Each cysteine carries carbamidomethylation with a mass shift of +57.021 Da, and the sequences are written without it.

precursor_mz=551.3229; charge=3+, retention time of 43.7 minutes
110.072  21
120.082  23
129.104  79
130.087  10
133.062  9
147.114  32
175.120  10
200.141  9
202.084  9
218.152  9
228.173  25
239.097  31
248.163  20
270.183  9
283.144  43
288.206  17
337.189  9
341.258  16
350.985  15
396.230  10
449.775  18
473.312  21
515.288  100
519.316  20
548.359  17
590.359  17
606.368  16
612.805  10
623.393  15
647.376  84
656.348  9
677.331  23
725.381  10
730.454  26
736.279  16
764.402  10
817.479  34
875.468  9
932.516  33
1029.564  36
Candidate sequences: {"VKLPGQPN[Deamidated]GLGAASITK": "99%"}
Modified residues: deamidation on N8; Molecular formula: C73H126N20O23; Calculated monoisotopic mass: 1650.9305 Da; Mass error: +9.9 ppm; Matched intensity: 65%; Bond coverage: 10 of 16; From protein: F-box/LRR-repeat protein 16 (FBXL16, Q8N461); Residues: 21-37; Observed mass: 1650.947 Da
Fragment annotation: y1-H2O+ = 129.104; y1-NH3+ = 130.087; y1+ = 147.114; b2+ = 228.173; y2+ = 248.163; internal PGQ = 283.144; b3+ = 341.258; internal LPGQ = 396.230; y11++ = 515.288; y5+ = 519.316; y6+ = 590.359; b6-NH3+ = 606.368; b6+ = 623.393; y7+ = 647.376; y14++ = 656.348; y9+ = 817.479; b9-NH3+ = 875.468; y10+ = 932.516; y11+ = 1029.564

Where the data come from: Taxon: Homo sapiens. Fragmented by HCD.